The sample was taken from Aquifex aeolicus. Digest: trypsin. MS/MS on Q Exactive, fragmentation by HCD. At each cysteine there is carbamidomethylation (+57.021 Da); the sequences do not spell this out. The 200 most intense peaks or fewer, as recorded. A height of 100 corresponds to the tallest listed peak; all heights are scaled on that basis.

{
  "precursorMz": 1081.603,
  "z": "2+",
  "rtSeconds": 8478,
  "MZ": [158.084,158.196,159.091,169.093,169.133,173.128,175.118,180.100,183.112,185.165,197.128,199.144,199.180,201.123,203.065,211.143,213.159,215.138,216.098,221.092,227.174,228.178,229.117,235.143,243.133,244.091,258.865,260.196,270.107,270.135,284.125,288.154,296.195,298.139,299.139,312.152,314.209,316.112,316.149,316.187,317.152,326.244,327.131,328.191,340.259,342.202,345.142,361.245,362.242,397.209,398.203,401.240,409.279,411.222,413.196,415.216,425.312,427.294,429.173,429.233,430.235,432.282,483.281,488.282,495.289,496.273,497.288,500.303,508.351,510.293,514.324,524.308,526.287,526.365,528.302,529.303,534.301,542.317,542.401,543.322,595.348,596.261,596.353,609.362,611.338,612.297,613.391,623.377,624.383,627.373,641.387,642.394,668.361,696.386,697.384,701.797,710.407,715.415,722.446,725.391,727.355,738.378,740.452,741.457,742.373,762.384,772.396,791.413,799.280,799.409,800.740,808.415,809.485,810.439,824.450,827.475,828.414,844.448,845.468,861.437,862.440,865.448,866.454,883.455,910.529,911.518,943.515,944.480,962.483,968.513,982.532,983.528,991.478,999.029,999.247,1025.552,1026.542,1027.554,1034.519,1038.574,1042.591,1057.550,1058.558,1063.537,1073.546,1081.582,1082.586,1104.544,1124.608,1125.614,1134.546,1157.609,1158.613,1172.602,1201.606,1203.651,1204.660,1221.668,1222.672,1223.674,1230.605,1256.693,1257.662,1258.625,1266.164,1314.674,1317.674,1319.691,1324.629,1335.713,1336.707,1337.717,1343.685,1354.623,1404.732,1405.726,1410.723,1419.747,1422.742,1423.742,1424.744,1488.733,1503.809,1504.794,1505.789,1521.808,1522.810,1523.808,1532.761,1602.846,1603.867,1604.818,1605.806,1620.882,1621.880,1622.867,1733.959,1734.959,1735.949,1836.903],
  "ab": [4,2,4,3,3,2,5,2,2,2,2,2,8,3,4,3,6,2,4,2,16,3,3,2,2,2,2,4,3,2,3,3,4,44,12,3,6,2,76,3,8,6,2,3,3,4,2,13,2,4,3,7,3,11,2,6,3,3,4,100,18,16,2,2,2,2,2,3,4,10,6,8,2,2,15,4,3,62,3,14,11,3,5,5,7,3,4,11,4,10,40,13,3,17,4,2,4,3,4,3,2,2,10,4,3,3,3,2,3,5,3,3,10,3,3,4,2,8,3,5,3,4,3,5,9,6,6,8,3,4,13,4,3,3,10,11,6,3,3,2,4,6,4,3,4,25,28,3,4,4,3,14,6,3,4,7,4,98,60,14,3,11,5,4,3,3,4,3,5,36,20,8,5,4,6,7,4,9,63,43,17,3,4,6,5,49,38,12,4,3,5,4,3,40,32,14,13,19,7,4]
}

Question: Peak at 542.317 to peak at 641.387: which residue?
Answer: The separation is 99.070, consistent with valine (V) at residue mass 99.068.

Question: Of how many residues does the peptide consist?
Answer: 20 residues in total.

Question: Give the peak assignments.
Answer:
y2 260.196
y3 361.245
y4 432.282
y5 595.348
y6 696.386
y7 809.485
y8 910.529
y9 1025.552
y10 1124.608
y11 1221.668
y11++ 611.338
y12 1335.713
y12++ 668.361
y13 1422.742
y14 1521.808
y15 1620.882
y16 1733.959
b2 203.065
b3 316.149
b4 429.233
b5 542.317
b6 641.387
b7 740.452
b8 827.475
b10 1038.574
y11-H2O 1203.651
y13-H2O 1404.732
y13-NH3 1405.726
y14-H2O 1503.809
y14-NH3 1504.794
y15-H2O 1602.846
y15-NH3 1603.867
b3-H2O 298.139
b4-H2O 411.222
b5-H2O 524.308
b6-H2O 623.377
b7-H2O 722.446
a3 288.154
a4 401.240
a5 514.324
a6 613.391
int(PV-CO) 169.133
int(SI-CO) 173.128
int(SI-H2O) 183.112
int(IV-CO) 185.165
int(PV) 197.128
int(VV) 199.144
int(II-CO) 199.180
int(SI) 201.123
int(IV) 213.159
int(TL) 215.138
int(II) 227.174
int(SII-H2O) 296.195
int(PVD) 312.152
int(SII) 314.209
int(TLT) 316.187
int(IIV) 326.244
int(III) 340.259
int(VSNP) 398.203
int(IIVV) 425.312
int(PVDTL) 526.287
int(II) isotope 228.178
b3-H2O isotope 299.139
b3 isotope 317.152
b4 isotope 430.235
b5 isotope 543.322
y5 isotope 596.353
b6-H2O isotope 624.383
b6 isotope 642.394
y6 isotope 697.384
b7 isotope 741.457
y10 isotope 1125.614
y11-H2O isotope 1204.660
y11 isotope 1222.672
y11 2nd isotope 1223.674
y12 isotope 1336.707
y12 2nd isotope 1337.717
y13 isotope 1423.742
y13 2nd isotope 1424.744
y14-NH3 isotope 1505.789
y14 isotope 1522.810
y14 2nd isotope 1523.808
y15 isotope 1621.880
y16 isotope 1734.959
y16 2nd isotope 1735.949

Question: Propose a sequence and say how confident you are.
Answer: {"DSIIIVVSNPVDTLTYATIK": "very strong, 99%"}
Looks chimeric with: NTELTASMIDEILQEGEIR, charge 2, m/z 1081.54; its peaks: y1 175.118, b2 216.098, b3 345.142, y7 844.448, y10 1201.606, y13 1532.761